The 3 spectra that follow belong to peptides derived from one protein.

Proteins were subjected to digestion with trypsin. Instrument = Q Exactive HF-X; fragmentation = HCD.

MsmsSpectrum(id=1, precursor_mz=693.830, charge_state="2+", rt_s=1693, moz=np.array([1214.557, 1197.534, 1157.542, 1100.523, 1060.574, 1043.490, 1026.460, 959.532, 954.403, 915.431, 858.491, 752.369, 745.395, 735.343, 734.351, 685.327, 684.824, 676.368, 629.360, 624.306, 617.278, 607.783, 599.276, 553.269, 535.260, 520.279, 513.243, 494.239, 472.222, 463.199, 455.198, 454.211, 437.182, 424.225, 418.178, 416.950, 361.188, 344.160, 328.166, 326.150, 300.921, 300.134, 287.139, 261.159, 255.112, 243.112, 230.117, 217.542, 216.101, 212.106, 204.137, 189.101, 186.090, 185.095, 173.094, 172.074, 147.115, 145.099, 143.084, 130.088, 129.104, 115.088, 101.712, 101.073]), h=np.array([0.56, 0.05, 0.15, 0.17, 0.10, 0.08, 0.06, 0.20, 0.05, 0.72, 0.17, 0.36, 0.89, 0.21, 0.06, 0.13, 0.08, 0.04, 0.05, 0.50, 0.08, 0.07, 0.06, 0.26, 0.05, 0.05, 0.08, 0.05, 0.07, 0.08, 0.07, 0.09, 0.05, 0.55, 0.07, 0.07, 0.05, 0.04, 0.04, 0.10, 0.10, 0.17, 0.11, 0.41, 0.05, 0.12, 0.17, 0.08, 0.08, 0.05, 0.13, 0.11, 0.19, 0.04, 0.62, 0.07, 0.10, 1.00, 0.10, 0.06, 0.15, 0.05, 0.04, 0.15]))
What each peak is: y_1 = 147.12; y_2 = 204.14; y_3 = 261.16; y_4 = 424.23; y_5 = 553.27; y_6 = 624.31; y_7 = 752.37; y_8 = 915.43; y_9 = 1043.49; y_10 = 1100.52; y_11 = 1157.54; y_12 = 1214.56; y_12(2+) = 607.78; b_2 = 173.09; b_3 = 230.12; b_4 = 287.14; b_5 = 344.16; b_6 = 472.22; y_1-H2O = 129.10; y_1-NH3 = 130.09; y_5-H2O = 535.26; y_7-H2O = 734.35; y_7-NH3 = 735.34; y_9-NH3 = 1026.46; y_9-H2O(2+) = 513.24; y_12-NH3 = 1197.53; y_12-NH3(2+) = 599.28; b_3-H2O = 212.11; b_5-H2O = 326.15; b_6-H2O = 454.21; b_6-NH3 = 455.20; b_7-H2O = 617.28; a_2 = 145.10; parent-H2O(2+) = 684.82; GGG internal = 172.07; GQ internal = 186.09; GGQ internal = 243.11; GGGQ internal = 300.13; immonium Q = 101.07; parent-H2O(2+)+i = 685.33
Assignment: TAGGGQYQAEYGGK
Probability: 0.99

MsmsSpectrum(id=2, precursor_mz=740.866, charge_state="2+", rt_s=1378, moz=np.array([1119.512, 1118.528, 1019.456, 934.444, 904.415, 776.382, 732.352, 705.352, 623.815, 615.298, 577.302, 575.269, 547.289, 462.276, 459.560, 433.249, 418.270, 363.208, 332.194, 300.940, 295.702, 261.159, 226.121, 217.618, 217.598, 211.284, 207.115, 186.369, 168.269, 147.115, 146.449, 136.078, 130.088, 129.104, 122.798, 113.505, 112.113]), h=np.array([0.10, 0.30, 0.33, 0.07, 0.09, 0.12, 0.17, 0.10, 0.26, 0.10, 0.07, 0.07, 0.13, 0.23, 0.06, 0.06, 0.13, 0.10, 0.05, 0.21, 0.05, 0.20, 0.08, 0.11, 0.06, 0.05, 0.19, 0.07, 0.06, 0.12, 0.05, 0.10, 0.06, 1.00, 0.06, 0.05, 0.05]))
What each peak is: y_1 = 147.12; y_2 = 261.16; y_3 = 332.19; y_4 = 433.25; y_5 = 547.29; y_8 = 904.42; y_9 = 1019.46; y_10 = 1118.53; y_11(2+) = 623.82; b_3 = 363.21; b_4 = 462.28; b_5 = 577.30; b_6 = 705.35; b_8 = 934.44; b_10(2+) = 575.27; y_1-H2O = 129.10; y_1-NH3 = 130.09; y_11-NH3(2+) = 615.30; a_2 = 207.12; parent-NH3(2+) = 732.35; immonium Y = 136.08
Assignment: AYKVDQNDNTANK
Probability: 0.99

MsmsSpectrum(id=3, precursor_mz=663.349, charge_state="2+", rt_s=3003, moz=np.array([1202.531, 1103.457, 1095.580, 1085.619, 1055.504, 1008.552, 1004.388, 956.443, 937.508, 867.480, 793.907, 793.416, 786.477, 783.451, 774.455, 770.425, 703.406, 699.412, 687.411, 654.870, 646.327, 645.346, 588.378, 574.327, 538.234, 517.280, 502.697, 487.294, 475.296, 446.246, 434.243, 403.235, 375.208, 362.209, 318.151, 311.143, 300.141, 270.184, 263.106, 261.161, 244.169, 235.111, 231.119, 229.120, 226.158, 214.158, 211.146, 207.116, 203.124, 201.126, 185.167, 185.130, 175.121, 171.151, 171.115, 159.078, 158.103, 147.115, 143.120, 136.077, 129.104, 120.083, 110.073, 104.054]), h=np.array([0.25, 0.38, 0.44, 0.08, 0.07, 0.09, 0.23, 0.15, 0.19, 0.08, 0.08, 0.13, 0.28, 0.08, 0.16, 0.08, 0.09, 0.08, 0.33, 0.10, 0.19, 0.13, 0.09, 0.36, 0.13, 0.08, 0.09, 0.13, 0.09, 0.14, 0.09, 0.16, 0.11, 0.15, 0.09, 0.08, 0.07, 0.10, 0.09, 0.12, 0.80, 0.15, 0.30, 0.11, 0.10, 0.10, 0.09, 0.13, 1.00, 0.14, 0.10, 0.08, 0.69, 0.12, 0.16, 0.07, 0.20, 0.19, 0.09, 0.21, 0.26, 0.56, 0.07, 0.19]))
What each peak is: y_1 = 147.12; y_2 = 261.16; y_3 = 362.21; y_4 = 475.30; y_5 = 588.38; y_6 = 703.41; y_8 = 937.51; y_9 = 1008.55; y_10 = 1095.58; b_2 = 231.12; b_3 = 318.15; y_1-H2O = 129.10; b_3-H2O = 300.14; a_2 = 203.12; immonium M = 104.05; immonium Y = 136.08
Assignment: MVSAYADLLTNK
Probability: 0.99

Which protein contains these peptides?
dextransucrase (KIJ07_01180, A0ABS7V231, Leuconostoc gelidum).